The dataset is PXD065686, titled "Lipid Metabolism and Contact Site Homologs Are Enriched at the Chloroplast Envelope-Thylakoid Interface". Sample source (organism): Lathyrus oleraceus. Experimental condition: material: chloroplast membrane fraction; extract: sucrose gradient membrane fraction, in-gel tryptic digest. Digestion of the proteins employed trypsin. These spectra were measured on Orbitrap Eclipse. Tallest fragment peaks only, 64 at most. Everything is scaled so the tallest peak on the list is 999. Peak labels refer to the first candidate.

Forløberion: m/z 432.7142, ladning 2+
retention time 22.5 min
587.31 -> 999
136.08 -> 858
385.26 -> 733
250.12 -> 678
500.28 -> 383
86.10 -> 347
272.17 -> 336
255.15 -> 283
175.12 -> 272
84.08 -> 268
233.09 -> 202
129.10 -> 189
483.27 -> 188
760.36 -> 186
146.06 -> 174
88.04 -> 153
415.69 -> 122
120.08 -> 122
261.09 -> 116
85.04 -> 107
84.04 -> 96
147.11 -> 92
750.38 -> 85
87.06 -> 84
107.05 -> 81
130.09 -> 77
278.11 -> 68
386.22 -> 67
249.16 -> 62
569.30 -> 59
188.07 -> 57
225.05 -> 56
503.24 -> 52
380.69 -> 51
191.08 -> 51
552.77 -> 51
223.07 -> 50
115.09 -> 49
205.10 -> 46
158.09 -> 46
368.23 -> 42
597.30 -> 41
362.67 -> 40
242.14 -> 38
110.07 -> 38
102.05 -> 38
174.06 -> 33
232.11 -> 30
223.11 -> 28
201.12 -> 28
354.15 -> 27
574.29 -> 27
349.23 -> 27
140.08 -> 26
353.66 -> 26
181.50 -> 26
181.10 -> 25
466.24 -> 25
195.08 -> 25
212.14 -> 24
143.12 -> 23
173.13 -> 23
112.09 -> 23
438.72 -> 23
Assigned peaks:
- y1, 175.12
- y2, 272.17
- y3, 385.26
- y4, 500.28
- y5, 587.31
- y6, 750.38
- b2, 278.11
- y1-NH3, 158.09
- y2-NH3, 255.15
- y3-NH3, 368.23
- y5-H2O, 569.30
- b2-NH3, 261.09
- a1, 87.06
- a2, 250.12
- imm(L/I), 86.10
- imm(D), 88.04
- imm(R-NH3), 112.09
- imm(Y), 136.08
Candidates: {"NYSDLPR": "very strong"}
PTMs: none
Molecular formula: C37H57N11O13
Theoretical neutral mass: 863.4137 Da
Intensity explained: 64%
Backbone bonds with an ion: 6 of 6
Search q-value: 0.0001
Source protein: Adenylosuccinate synthetase, chloroplastic (PURA, A0A9D5AYP6)
Species: Pisum sativum
Measured neutral mass: 863.414 Da
Stretches of unproven order: none